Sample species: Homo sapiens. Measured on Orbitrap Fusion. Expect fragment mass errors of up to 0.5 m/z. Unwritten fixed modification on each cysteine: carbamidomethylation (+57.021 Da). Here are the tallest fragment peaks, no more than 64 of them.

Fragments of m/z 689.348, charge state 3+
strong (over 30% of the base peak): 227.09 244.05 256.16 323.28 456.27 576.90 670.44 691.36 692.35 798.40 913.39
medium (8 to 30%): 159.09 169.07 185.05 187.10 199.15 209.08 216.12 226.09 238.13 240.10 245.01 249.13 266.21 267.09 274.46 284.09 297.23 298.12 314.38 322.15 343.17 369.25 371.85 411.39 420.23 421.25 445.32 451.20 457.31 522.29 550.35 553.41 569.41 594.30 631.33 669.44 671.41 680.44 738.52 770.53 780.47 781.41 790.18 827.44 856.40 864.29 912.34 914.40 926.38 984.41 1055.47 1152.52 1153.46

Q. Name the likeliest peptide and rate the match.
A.
- DQVAIHEAM[Oxidation]EQQTISITK[Label:13C(6)15N(2)]	confident, 99%

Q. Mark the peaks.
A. b2 (244.05); y2 (256.16); y4 (456.27); b2-NH3 (227.09); y6 (670.44); y7 (798.40); y9 (1055.47); b2-H2O (226.09); y5 (569.41); y2-H2O (238.13); y7-NH3 (781.41); b3 (343.17); y13^2 (770.53); y3 (369.25); y8 (926.38); y7-H2O (780.47); a2 (216.12)

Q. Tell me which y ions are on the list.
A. y2, y3, y4, y5, y6, y7, y8, y9 and y13.

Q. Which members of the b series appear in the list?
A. b2 and b3.

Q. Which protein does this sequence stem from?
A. DNA replication licensing factor MCM6 (MCM6, Q14566), residues 469 to 486.

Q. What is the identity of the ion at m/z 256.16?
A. The peak at m/z 256.16 is y2: the last 2 residues (TK), charge 1+.